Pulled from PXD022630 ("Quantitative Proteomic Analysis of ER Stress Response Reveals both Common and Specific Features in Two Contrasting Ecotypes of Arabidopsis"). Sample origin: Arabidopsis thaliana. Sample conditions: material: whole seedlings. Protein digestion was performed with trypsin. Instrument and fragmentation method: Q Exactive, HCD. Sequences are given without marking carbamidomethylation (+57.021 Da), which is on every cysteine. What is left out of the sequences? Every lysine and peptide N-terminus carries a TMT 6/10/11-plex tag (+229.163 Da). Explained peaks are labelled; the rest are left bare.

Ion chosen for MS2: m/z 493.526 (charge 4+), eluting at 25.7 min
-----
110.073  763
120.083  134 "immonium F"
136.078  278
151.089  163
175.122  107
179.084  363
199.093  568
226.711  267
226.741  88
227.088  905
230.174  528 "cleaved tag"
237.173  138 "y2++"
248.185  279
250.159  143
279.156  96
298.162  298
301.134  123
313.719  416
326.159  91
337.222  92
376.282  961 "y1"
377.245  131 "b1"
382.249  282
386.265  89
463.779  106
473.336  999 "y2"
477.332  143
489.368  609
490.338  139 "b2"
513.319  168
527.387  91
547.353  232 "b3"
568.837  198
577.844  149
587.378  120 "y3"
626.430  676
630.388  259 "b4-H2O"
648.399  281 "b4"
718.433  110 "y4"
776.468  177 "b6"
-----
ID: FIGTAGAASTM(ox)MNPK
Est. probability: 75%
Could also be: FIGTAGAASTMM(ox)NPK - 20%
The site of the modification is ambiguous.